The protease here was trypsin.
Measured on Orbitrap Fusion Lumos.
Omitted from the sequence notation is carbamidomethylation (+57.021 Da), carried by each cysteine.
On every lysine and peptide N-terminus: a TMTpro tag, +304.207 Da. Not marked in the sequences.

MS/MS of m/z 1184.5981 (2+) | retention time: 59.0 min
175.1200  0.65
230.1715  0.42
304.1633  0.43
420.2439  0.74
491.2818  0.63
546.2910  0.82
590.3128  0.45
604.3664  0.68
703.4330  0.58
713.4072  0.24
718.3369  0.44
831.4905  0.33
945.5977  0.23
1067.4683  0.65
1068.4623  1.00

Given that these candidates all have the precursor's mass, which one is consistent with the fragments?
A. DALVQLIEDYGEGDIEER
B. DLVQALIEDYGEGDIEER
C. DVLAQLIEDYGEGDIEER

Answer: A, DALVQLIEDYGEGDIEER.

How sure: near certain, 99%
Ions assigned: 546.29 y4, 420.24 b1, 604.37 b3, 175.12 y1, 1067.47 y9, 491.28 b2, 703.43 b4, 718.34 y6, 304.16 y2, 831.49 b5